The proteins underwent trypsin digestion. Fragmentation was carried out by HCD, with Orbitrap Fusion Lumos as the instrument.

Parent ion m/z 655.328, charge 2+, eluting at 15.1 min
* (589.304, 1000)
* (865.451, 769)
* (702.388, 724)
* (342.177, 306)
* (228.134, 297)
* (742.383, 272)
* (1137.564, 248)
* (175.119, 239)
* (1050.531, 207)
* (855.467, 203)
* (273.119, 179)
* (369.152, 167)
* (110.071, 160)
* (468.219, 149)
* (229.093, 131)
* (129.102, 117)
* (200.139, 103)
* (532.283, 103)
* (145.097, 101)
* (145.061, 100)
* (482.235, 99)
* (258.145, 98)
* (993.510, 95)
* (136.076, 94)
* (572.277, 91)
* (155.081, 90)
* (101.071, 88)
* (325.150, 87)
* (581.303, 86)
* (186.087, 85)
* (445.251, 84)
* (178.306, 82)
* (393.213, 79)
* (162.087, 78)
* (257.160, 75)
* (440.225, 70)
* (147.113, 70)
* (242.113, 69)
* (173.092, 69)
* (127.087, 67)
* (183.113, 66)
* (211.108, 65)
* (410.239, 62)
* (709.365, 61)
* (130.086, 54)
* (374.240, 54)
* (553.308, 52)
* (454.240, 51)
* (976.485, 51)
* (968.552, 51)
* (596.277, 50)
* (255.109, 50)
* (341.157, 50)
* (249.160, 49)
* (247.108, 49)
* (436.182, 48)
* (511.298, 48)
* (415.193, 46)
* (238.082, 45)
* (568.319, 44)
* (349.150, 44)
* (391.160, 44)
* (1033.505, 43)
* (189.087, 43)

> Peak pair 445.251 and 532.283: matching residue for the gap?
The match is serine (S): gap 87.032, residue mass 87.032.

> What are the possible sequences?
ATSGQYIGSGNVR
Certainty: near certain

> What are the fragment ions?
101.071 → imm(Q)
136.076 → imm(Y)
145.061 → SG internal
145.097 → a2
155.081 → b2-H2O
173.092 → b2
175.119 → y1
186.087 → GQ internal
189.087 → TS internal
242.113 → b3-H2O
255.109 → SGQ-H2O internal
257.160 → y2-NH3
258.145 → IGS internal
273.119 → SGQ internal
349.150 → GQY internal
436.182 → SGQY internal
445.251 → y4
532.283 → y5
572.277 → y6-NH3
589.304 → y6
702.388 → y7
865.451 → y8
976.485 → y9-NH3
993.510 → y9
1033.505 → y10-NH3
1050.531 → y10
1137.564 → y11

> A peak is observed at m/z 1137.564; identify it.
The annotation at m/z 1137.564 is y11, which stands for the last 11 residues (SGQYIGSGNVR), charge 1+.